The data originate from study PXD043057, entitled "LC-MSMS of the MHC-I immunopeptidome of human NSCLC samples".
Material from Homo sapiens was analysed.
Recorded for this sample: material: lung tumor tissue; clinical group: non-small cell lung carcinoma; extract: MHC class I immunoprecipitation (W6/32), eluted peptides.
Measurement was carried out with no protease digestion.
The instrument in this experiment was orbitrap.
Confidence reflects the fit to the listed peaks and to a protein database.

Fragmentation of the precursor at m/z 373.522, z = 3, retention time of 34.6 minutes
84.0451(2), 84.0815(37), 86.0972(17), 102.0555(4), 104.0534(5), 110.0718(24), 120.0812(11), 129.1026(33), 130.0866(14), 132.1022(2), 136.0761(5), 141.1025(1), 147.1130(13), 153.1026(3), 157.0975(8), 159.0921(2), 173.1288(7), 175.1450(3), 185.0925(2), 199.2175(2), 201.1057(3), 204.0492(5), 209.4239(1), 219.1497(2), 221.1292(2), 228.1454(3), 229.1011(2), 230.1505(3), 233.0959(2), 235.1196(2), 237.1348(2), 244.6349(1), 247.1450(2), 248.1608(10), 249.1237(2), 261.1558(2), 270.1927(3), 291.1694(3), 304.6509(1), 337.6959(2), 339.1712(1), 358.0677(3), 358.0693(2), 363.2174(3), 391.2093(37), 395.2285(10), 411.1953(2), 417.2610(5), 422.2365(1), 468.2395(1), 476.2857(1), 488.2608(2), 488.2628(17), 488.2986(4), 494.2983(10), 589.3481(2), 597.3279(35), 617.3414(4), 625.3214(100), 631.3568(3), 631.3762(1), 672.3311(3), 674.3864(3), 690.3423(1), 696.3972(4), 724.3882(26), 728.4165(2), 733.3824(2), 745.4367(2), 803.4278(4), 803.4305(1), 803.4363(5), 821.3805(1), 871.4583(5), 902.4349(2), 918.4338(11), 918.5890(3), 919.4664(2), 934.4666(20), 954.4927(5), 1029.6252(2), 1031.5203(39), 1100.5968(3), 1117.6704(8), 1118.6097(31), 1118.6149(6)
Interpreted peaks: {"132.1022": "y1", "674.3864": "y5", "337.6959": "y5++", "803.4278": "y6", "934.4666": "y7", "1031.5203": "y8", "185.0925": "b2", "157.0975": "a2", "84.0451": "immonium E-H2O", "84.0815": "immonium K-NH3", "86.0972": "immonium L/I", "102.0555": "immonium E", "104.0534": "immonium M"}
Shortlist:
1. SPMEEREKL [very likely]
Monoisotopic mass: 1117.5438 Da
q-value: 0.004
From protein: Intraflagellar transport protein 74 homolog (IFT74, Q96LB3)
Position in protein: 300-308
Neutral mass: 1117.544 Da
Looks chimeric with: RAYPHVFTK (3+), giving y1 147.1130, b2 228.1454, y2 248.1608, b3 391.2093, y3 395.2285, b4 488.2628, y4 494.2983, b5 625.3214, y5 631.3568, b6 724.3882, b7 871.4583